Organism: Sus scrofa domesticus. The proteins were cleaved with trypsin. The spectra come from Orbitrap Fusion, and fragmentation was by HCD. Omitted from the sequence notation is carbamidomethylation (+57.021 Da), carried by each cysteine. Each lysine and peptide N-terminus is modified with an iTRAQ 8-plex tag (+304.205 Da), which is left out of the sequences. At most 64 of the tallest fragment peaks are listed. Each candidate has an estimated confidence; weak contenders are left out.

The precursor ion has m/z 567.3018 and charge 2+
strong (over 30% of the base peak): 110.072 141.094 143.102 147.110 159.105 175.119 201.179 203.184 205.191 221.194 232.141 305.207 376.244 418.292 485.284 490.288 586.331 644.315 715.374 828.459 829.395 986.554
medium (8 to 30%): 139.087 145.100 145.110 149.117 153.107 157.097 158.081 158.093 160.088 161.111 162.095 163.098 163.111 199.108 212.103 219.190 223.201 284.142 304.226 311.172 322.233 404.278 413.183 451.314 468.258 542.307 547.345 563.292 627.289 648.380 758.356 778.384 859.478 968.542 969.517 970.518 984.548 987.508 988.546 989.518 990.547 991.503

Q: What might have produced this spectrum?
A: ANPWEGR
Conf.: high, 90%

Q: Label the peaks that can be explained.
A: y1-NH3+ = 158.09 | y1+ = 175.12 | y2+ = 232.14 | b1+ = 376.24 | b2+ = 490.29 | y5-NH3+ = 627.29 | y5+ = 644.32 | y6+ = 758.36

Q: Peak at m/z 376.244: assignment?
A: m/z 376.244 = b1+; the first residue (A), charge 1+.

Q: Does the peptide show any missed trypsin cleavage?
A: None were missed.

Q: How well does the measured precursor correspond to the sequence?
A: Expected m/z 567.3039; deviation -3.7 ppm.

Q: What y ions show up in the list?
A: y1, y2, y5 and y6.